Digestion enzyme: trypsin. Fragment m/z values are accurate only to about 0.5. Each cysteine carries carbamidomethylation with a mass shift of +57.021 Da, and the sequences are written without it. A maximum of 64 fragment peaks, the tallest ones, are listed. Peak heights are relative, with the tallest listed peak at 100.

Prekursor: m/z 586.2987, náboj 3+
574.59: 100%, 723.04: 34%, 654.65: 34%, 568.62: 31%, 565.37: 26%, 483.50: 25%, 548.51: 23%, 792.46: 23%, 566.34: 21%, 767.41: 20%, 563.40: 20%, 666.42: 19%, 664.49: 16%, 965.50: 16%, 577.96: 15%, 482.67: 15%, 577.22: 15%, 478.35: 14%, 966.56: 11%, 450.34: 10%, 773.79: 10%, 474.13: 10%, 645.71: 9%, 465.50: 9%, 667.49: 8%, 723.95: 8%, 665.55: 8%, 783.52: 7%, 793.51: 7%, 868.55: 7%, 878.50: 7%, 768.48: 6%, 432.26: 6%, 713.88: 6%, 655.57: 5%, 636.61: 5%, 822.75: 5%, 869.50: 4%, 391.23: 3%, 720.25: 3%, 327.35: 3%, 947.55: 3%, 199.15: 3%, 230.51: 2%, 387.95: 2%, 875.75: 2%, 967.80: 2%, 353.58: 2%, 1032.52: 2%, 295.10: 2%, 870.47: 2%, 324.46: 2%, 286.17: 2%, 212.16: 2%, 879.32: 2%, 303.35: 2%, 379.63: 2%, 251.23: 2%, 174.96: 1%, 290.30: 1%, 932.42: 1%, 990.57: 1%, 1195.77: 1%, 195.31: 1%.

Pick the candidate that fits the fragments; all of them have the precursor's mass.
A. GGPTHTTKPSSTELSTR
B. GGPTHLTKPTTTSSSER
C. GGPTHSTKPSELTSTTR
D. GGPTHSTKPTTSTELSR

Pick B, GGPTHLTKPTTTSSSER.

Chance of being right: 99%
Labelled peaks: b3 = 212.16, b8-H2O(2+) = 387.95, y3 = 391.23, b5-H2O = 432.26, b5 = 450.34, y4 = 478.35, y13(3+) = 482.67, y9(2+) = 483.50, y15(3+) = 548.51, b6 = 563.40, y5 = 565.37, y12(2+) = 654.65, b7 = 664.49, b7 13C = 665.55, y6 = 666.42, y6 13C = 667.49, y13(2+) = 723.04, y7 = 767.41, y7 13C = 768.48, y14(2+) = 773.79, y8 = 868.55, y8 13C = 869.50, y9-H2O = 947.55, y9 = 965.50, y9 13C = 966.56, b10 = 990.57